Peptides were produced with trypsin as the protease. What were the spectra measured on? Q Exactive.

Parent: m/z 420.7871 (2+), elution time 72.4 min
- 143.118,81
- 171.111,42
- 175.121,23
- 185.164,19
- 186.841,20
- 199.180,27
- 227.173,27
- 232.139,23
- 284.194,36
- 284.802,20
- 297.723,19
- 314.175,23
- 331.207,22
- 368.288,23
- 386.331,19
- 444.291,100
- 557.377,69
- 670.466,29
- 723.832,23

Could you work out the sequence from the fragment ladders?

The uncharged mass of the precursor at m/z 420.7871 (2+) is 839.560 Da.

From the C-terminus, the y series, with water plus one proton (19.018) as its origin:
y1 175.121: +156.103 = R
y2 232.139: +57.018 = G
y3 331.207: +99.068 = V
y4 444.291: +113.084 = L/I
y5 557.377: +113.086 = L/I
y6 670.466: +113.089 = L/I
Going from the last y ion to the whole peptide (MH+): 170.10 = maybe A + V, or G + L/I; order not shown

For the b series, read from the N-terminus and start from a proton (1.007):
b2 171.111: +170.104 = maybe A + V, or G + L/I; order not shown
b3 284.194: +113.083 = L/I

Reading, N- to C-terminus: [gap 170.104]LLLVGR (unresolved stretches are given as masses). Each L may be isoleucine.

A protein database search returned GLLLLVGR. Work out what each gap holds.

GL accounts for the 170.104 gap (calc. 170.106).
The peptide's calculated mass is 839.559 Da.

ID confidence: confident
Fragment assignments: 175.121 y1 | 232.139 y2 | 331.207 y3 | 444.291 y4 | 557.377 y5 | 670.466 y6 | 171.111 b2 | 284.194 b3 | 314.175 y3-NH3 | 143.118 a2 | 199.180 internal LL-CO | 227.173 internal LL